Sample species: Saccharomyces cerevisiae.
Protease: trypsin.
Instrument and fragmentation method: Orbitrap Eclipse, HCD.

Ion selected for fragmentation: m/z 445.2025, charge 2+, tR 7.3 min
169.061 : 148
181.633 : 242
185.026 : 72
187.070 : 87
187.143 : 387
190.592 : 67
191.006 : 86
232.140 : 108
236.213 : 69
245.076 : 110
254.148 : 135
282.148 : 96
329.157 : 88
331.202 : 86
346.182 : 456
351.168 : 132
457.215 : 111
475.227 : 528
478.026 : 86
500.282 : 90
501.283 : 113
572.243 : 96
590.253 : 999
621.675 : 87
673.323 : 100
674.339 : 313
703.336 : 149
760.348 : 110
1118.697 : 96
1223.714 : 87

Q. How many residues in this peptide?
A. 8 residues.

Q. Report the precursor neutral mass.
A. 888.390 Da, obtained as 2 × (m/z − 1.00728).

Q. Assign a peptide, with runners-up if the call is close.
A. EGLDENGR
Estimated probability: 0.99

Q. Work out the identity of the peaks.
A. b2-H2O 169.06; b2 187.07; y2 232.14; int. DE 245.08; b3-H2O 282.15; y3-NH3 329.16; y3 346.18; y4-H2O 457.22; y4 475.23; y5-H2O 572.24; y5 590.25; y6 703.34; y7 760.35